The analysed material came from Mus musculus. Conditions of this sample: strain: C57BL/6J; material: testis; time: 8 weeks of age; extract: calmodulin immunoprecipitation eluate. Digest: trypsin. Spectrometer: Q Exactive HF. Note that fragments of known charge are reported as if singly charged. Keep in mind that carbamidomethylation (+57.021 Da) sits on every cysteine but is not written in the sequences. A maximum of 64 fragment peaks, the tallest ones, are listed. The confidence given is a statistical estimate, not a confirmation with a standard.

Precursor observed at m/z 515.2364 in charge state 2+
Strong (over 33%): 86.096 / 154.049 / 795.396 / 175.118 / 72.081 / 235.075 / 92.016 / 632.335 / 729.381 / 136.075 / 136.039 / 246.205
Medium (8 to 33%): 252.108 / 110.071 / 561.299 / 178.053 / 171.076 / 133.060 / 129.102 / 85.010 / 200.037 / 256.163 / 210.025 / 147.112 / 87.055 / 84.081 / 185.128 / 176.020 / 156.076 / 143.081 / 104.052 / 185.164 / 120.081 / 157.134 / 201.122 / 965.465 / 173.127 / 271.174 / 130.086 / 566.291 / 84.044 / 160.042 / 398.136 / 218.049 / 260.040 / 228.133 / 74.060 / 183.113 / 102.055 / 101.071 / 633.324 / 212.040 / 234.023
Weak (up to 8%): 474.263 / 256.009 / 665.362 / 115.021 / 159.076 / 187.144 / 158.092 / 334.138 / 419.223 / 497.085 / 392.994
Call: SM[Oxidation]YASLGER
Conf.: 99%
Could also be: -
Mods: oxidation on M2 | Elemental formula: C42H68N12O16S | Calculated monoisotopic mass: 1028.4597 Da | Intensity explained: 33% | Cleavages seen: 5 of 8 | Measured neutral mass: 1028.458 Da | Specificity: one end was not made by the enzyme
Ions assigned: 86.096 is imm(L/I) | 795.396 is y7 | 175.118 is y1 | 235.075 is b2 | 632.335 is y6 | 136.075 is imm(Y) | 561.299 is y5 | 171.076 is b2-64 | 104.052 is imm(M) | 84.044 is imm(E-18) | 398.136 is b3 | 102.055 is imm(E) | 474.263 is y4 | 158.092 is y1-17 | 334.138 is b3-64